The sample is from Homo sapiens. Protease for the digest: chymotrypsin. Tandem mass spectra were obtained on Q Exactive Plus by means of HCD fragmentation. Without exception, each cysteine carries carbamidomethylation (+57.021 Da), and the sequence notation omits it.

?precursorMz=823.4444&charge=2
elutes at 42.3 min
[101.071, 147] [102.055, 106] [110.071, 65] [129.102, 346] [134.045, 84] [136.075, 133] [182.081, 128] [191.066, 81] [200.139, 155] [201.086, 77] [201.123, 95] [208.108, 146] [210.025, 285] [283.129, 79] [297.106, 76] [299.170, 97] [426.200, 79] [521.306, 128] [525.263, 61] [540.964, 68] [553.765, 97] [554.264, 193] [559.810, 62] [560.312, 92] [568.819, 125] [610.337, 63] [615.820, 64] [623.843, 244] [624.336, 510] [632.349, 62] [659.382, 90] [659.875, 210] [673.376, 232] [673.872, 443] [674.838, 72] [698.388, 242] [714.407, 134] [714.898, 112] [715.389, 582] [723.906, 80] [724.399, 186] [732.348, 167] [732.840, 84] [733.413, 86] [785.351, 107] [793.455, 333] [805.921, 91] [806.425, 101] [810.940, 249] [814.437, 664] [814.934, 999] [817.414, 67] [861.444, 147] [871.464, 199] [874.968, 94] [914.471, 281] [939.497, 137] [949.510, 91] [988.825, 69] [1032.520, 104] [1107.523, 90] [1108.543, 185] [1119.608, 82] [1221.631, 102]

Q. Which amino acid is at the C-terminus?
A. The residue is tyrosine (Y).

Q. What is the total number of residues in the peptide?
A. It has 15 residues.

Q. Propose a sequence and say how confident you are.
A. {"QPAKIGHPHGLQVTY": 0.99}

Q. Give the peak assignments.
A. a1 101.071, immonium H 110.071, immonium Y 136.075, y1 182.081, int. AK 200.139, int. VT 201.123, b2-H2O 208.108, y2 283.129, int. GLQ 299.170, b5-NH3 521.306, b11-H2O^2 559.810, b11-NH3^2 560.312, b11^2 568.819, b12-H2O^2 623.843, b12-NH3^2 624.336, int. PHGLQV 632.349, b13-H2O^2 673.376, b13-NH3^2 673.872, b7-H2O 714.407, b7-NH3 715.389, b14-H2O^2 723.906, b14-NH3^2 724.399, precursor-H2O^2 814.437, precursor-NH3^2 814.934, y7 817.414, y8 914.471, b9-NH3 949.510, y10 1108.543, b11-NH3 1119.608, y11 1221.631

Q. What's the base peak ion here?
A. The peak at m/z 814.934 is precursor-NH3^2: the whole peptide after loss of ammonia.